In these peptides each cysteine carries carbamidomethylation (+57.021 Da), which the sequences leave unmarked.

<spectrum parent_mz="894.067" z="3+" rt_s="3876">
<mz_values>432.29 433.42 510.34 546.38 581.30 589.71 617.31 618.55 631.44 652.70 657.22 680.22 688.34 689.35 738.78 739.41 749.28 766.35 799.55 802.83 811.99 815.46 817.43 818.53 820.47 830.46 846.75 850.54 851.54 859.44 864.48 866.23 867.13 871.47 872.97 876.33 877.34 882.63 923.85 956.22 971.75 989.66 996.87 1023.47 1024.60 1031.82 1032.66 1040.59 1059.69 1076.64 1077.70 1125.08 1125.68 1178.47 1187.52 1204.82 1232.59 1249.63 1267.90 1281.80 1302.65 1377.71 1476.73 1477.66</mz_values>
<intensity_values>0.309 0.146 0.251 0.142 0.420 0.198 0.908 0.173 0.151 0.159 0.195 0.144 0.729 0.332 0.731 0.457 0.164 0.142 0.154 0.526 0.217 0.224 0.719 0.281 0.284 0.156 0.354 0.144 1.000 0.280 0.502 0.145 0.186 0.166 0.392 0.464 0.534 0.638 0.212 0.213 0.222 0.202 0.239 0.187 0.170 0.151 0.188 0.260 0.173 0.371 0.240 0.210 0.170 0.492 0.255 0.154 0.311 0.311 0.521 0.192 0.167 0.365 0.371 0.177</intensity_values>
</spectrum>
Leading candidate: (carb)-GSDESDDAKTEAQVQSTAEAGQDVAK, weak, 50%; else GSDESDDAK(carb)TEAQVQSTAEAGQDVAK, very weak, 20%
Labelled peaks (best match):
mz,ion
617.31,y6+
738.78,b14++
688.34,y7+
817.43,y8+
802.83,b15++
1267.90,b25++
1178.47,b11+
1076.64,y11+
1476.73,b14+
1377.71,b13+
846.75,b16++
1249.63,b12+
432.29,y4+ or b4+
820.47,b8+
818.53,y8+ 13C
1077.70,y11+ 13C
996.87,b19++
1125.08,b22++ or y22++
989.66,y10+
1281.80,y25-H2O++
1032.66,b20++
867.13,y17++
1477.66,b14+ 13C
1059.69,y11-NH3+
871.47,y9-NH3+
749.28,b7+
652.70,y13++
799.55,y8-H2O+
1204.82,y12+

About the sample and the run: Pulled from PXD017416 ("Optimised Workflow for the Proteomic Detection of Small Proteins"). Species of origin: Bacillus subtilis subsp. subtilis str. 168. Conditions of this sample: strain: 168 trp+; material: cells; extract: Lys-C digest; method: LTQ Orbitrap Elite, CID. Precursor fragmentation: CID. Fragments were measured at unit resolution, so match them within 0.5 m/z.